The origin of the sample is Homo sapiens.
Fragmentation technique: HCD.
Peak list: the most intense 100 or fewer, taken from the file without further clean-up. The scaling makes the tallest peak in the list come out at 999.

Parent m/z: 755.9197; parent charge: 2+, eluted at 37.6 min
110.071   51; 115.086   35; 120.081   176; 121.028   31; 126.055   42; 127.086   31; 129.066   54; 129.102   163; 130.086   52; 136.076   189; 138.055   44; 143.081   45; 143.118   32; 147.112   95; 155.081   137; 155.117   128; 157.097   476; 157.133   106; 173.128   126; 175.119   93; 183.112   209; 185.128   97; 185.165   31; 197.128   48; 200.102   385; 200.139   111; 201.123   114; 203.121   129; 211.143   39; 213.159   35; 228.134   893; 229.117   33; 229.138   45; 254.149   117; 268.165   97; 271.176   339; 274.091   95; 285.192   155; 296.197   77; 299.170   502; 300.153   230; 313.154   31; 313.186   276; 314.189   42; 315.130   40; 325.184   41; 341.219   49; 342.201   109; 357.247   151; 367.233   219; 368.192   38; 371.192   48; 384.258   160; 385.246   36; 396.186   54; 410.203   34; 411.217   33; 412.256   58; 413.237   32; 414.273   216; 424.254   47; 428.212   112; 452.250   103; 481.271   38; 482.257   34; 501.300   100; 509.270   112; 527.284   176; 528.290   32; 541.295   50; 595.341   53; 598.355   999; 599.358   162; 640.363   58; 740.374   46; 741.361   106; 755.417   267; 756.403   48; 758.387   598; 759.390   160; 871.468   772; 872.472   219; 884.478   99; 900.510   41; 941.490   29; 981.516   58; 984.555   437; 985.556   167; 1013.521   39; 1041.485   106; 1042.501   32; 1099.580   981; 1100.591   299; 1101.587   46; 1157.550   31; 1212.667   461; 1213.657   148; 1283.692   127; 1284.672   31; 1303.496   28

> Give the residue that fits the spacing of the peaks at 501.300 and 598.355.
The step is 97.055; proline (P) has residue mass 97.053 and matches it.

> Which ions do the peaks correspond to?
147.112 is y(1) +K, 357.247 is y(3) +PI, 414.273 is y(4) +G, 501.300 is y(5) +S, 598.355 is y(6) +P, 758.387 is y(7) +C[Carbamidomethyl], 871.468 is y(8) +L, 984.555 is y(9) +I, 1099.580 is y(10) +D, 1212.667 is y(11) +L, 1283.692 is y(12) +A, 157.097 is b(2) +VG, 228.134 is b(3) +A, 299.170 is b(4) +A, 412.256 is b(5) +L, 527.284 is b(6) +D, 640.363 is b(7) +I, 130.086 is y(1)-NH3, 740.374 is y(7)-H2O, 741.361 is y(7)-NH3, 541.295 is y(10)-H2O++, 509.270 is b(6)-H2O, 129.102 is a(2), 200.139 is a(3), 271.176 is a(4), 384.258 is a(5), 115.086 is internal AA-CO, 127.086 is internal GP-CO, 129.066 is internal GA, 143.081 is internal AA, 155.081 is internal GP, 157.133 is internal AL-CO, 185.128 is internal AL, 200.102 is internal GAA, 201.123 is internal LD-CO, 211.143 is internal PI, 229.117 is internal LD, 268.165 is internal GPI, 300.153 is internal ALD, 313.186 is internal GAAL, 342.201 is internal LDI, 371.192 is internal AALD, 413.237 is internal ALDI, 452.250 is internal PSGPI, 229.138 is b(3) iso1, 314.189 is internal GAAL iso1, 528.290 is b(6) iso1, 599.358 is y(6) iso1, 759.390 is y(7) iso1, 872.472 is y(8) iso1, 985.556 is y(9) iso1, 1100.591 is y(10) iso1, 1101.587 is y(10) iso2

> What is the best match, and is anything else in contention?
  VGAALDILC[Carbamidomethyl]PSGPIK [0.99]

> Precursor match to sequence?
theoretical_mz=755.9185; error=+1.6 ppm.